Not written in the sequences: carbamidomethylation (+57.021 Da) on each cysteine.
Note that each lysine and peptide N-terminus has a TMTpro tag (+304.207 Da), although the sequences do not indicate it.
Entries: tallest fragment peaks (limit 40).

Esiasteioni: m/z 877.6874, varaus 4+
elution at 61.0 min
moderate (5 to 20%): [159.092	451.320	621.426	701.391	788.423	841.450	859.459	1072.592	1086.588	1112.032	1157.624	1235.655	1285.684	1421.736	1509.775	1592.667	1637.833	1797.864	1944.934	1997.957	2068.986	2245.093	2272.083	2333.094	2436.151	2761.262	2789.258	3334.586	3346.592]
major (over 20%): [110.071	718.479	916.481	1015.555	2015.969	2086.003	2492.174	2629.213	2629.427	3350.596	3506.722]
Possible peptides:
1) GPNGASAGVAAQHSQCFAAWYGHCPGLK	firm
Elemental formula: C142[13C]14H233N41[15N]4O43S2
Precursor error: -0.5 ppm
Share of listed intensity explained: 70%
Cleavages seen: 20 of 27
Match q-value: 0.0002
Taxon: Rattus norvegicus
Interpreted peaks: y1 (451.320), y3 (621.426), y4 (718.479), y7 (1072.592), y8 (1235.655), y9 (1421.736), y15 (2086.003), y16++ (1112.032), b5 (701.391), b6 (788.423), b7 (859.459), b8 (916.481), b9 (1015.555), b10 (1086.588), b11 (1157.624), b12 (1285.684), b14 (1509.775), b15 (1637.833), b16 (1797.864), b17 (1944.934), b18 (2015.969), b21 (2436.151), y17-H2O (2333.094), b7-H2O (841.450), b18-H2O (1997.957), b19-H2O (2068.986), H immonium (110.071), W immonium (159.092)

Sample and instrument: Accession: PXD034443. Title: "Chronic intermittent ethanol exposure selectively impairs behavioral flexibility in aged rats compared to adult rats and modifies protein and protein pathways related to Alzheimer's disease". The analysed material came from Rattus norvegicus. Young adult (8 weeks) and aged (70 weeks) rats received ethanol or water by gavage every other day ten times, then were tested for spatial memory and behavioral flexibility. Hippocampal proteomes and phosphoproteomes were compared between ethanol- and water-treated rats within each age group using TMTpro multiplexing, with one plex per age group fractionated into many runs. Experimental condition: material: hippocampus; time: young adult (8 weeks old at start); tmt mix: ethanol gavage and water gavage rats; fraction: 10. Protease for the digest: trypsin. Acquired on Q Exactive HF.